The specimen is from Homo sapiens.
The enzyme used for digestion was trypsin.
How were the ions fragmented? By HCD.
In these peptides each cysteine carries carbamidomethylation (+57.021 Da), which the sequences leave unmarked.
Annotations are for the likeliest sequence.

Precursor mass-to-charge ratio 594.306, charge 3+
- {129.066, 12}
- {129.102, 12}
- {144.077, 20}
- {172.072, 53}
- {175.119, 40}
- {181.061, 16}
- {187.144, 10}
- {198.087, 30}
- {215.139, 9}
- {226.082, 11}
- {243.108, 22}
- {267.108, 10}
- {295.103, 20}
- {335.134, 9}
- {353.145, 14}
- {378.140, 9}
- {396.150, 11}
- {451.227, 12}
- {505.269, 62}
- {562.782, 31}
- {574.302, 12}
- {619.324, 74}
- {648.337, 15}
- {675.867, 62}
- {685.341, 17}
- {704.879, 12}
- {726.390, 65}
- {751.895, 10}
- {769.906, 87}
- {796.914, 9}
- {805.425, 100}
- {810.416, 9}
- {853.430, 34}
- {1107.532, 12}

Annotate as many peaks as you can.
805.425 = y14++ | 769.906 = y13++ | 619.324 = y10++ | 726.390 = y12++ | 675.867 = y11++ | 505.269 = y8++ | 172.072 = b1 | 175.119 = y1 | 853.430 = y7 | 562.782 = y9++ | 243.108 = b2 | 144.077 = a1 | 685.341 = y5 | 1107.532 = y9-NH3 | 451.227 = y3 | 226.082 = b2-NH3 | 187.144 = int. TL-CO | 215.139 = int. TL | 796.914 = y14-NH3++

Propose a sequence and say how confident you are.
[+43.0058]-QASTLIDRPAPHFER
Match confidence: 0.99